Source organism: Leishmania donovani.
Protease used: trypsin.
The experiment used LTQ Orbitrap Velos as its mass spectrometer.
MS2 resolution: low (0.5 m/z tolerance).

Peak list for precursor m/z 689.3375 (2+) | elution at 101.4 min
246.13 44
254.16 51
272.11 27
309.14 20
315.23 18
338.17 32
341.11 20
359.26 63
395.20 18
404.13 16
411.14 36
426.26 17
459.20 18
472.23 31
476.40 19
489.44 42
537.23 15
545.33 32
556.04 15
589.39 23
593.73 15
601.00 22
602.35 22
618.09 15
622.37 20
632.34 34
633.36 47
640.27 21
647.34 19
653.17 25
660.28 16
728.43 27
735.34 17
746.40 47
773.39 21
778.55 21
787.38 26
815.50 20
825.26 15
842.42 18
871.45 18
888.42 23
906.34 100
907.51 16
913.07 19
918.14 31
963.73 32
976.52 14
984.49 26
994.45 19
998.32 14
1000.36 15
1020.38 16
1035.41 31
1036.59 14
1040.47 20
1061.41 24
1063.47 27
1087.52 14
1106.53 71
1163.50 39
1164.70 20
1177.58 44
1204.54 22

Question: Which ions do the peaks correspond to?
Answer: 246.13 [y_2], 254.16 [b_3-H2O], 272.11 [b_3], 315.23 [a_4], 359.26 [y_3], 472.23 [b_5], 545.33 [y_4], 589.39 [y_10 2+], 632.34 [y_5], 746.40 [y_6], 888.42 [y_7-H2O], 906.34 [y_7], 907.51 [y_7 isotope], 1035.41 [y_8], 1036.59 [y_8 isotope], 1106.53 [y_9], 1177.58 [y_10]

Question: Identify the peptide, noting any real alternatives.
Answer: LSAAEC[Carbamidomethyl]NSWLAR
Match confidence: very strong, 99%

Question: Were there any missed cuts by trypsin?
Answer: No.

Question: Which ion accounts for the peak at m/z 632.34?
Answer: The peak at m/z 632.34 comes from y_5, that is, the last 5 residues (SWLAR), charge 1+.